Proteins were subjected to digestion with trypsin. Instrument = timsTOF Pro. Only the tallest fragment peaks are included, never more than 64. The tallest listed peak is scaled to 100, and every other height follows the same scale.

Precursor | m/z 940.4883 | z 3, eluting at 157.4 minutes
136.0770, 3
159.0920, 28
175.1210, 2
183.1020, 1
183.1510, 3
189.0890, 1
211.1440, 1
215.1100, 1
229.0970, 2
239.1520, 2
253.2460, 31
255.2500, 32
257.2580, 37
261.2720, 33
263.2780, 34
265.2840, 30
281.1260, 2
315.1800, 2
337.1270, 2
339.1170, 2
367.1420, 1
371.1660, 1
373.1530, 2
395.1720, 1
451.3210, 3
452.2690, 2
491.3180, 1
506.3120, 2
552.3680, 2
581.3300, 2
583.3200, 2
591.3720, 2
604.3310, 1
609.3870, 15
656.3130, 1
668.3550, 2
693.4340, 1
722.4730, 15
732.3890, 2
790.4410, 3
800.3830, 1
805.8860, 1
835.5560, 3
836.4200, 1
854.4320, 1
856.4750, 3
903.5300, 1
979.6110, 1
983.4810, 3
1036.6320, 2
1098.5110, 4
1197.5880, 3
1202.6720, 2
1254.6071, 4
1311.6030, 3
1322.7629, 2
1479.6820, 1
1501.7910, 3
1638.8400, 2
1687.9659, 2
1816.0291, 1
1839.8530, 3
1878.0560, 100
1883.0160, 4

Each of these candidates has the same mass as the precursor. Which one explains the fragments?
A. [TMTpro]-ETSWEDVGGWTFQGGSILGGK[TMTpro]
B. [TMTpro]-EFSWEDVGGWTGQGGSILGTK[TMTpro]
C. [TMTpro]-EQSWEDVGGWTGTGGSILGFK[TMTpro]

Answer: B

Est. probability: 99%
Labelled peaks:
451.3210  y1
552.3680  y2
609.3870  y3
722.4730  y4
835.5560  y5
979.6110  y7
1036.6320  y8
1322.7629  y11
581.3300  b2
668.3550  b3
854.4320  b4
983.4810  b5
1098.5110  b6
1197.5880  b7
1254.6071  b8
1311.6030  b9
591.3720  y3-H2O
836.4200  b4-H2O
1479.6820  b10-H2O
159.0920  imm. W